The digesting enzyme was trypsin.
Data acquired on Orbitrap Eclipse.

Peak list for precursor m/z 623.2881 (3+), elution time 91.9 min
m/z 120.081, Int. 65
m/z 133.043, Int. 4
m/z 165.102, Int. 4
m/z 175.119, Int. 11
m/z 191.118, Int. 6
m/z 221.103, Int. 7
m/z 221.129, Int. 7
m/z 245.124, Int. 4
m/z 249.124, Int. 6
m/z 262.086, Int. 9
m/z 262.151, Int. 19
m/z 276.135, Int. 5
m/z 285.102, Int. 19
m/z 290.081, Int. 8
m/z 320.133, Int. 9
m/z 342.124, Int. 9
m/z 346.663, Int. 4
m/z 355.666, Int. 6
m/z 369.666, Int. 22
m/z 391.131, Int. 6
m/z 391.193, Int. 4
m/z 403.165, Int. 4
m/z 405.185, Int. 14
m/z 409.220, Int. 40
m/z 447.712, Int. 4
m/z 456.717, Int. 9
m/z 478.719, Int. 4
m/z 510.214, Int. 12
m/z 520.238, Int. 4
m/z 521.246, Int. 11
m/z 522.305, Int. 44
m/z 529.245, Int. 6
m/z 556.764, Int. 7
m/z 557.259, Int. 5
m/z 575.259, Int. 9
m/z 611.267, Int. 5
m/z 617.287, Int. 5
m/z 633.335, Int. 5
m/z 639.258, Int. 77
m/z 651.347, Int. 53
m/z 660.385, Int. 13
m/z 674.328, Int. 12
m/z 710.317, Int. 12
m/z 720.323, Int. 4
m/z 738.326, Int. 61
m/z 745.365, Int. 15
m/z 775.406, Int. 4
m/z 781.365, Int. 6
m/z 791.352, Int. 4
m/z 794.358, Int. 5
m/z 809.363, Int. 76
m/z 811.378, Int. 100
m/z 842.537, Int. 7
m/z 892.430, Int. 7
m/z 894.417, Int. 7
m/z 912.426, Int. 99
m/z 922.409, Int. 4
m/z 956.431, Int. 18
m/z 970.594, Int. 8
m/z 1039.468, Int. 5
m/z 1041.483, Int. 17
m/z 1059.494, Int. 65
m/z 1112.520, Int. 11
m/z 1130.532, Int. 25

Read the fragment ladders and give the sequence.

The neutral mass is 1866.842 Da for the 3+ precursor at m/z 623.2881.

The y series goes from the C-terminus, and its starting value is water plus a proton (19.018):
y1 175.119: +156.101 = R
y2 262.151: +87.032 = S
y3 409.220: +147.069 = F
y4 522.305: +113.085 = L/I
y5 651.347: +129.042 = E
y6 811.378: +160.031 = C(+57.02)
y7 912.426: +101.048 = T
y8 1059.494: +147.068 = F
y9 1130.532: +71.038 = A
The whole peptide (MH+) lies 737.32 above the last y ion, matching an unassigned stretch

In the b series, reading runs from the N-terminus and begins at a proton (1.007):
b2 285.102: +284.095 = a gap, perhaps H + M(+15.99)
b3 342.124: +57.022 = G
b5 510.214: +168.090 = a gap, perhaps A + P
b6 639.258: +129.044 = E
b7 738.326: +99.068 = V
b8 809.363: +71.037 = A
b9 956.431: +147.068 = F

Sequence with mass gaps: {284.095}G{168.090}EVAFTC[Carbamidomethyl]ELFSR. Leu and Ile weigh the same, so both are written L.

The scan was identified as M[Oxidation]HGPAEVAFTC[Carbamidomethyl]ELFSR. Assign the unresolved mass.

M[Oxidation]H accounts for the 284.095 gap (calc. 284.094).
PA accounts for the 168.090 gap (calc. 168.090).
Its calculated mass is 1866.839 Da, and the precursor gives 1866.842.

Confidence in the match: almost certain, 99%
Peak assignments: 811.378 (y6), 912.426 (y7), 639.258 (b6), 809.363 (b8), 120.081 (Imm-F), 1059.494 (y8), 738.326 (b7), 651.347 (y5), 522.305 (y4), 409.220 (y3), 1130.532 (y9), 369.666 (b7 2+), 262.151 (y2), 285.102 (b2), 956.431 (b9), 1041.483 (y8-H2O), 745.365 (b8-CH4SO), 405.185 (b8 2+), 674.328 (b7-CH4SO), 510.214 (b5), 175.119 (y1), 521.246 (y8-H2O 2+), 1112.520 (y9-H2O), 342.124 (b3), 456.717 (y7 2+), 575.259 (b6-CH4SO), 320.133 (b6 2+), 262.086 (int. TC[Carbamidomethyl]), 290.081 (int. C[Carbamidomethyl]E), 221.103 (b2-CH4SO), 894.417 (y7-H2O), 556.764 (y9-H2O 2+), 892.430 (b9-CH4SO), 221.129 (int. FT-CO), 781.365 (a8), 391.131 (int. TC[Carbamidomethyl]E), 249.124 (int. FT), 529.245 (b10 2+), 1039.468 (b10-H2O), 794.358 (y6-NH3), 633.335 (y5-H2O), 557.259 (y9-NH3 2+), 617.287 (precursor-H2O 3+), 478.719 (b9 2+), 403.165 (int. C[Carbamidomethyl]EL), 791.352 (b8-H2O), 133.043 (Imm-C(cam)), 245.124 (y2-NH3), 447.712 (y7-H2O 2+), 520.238 (b10-H2O 2+)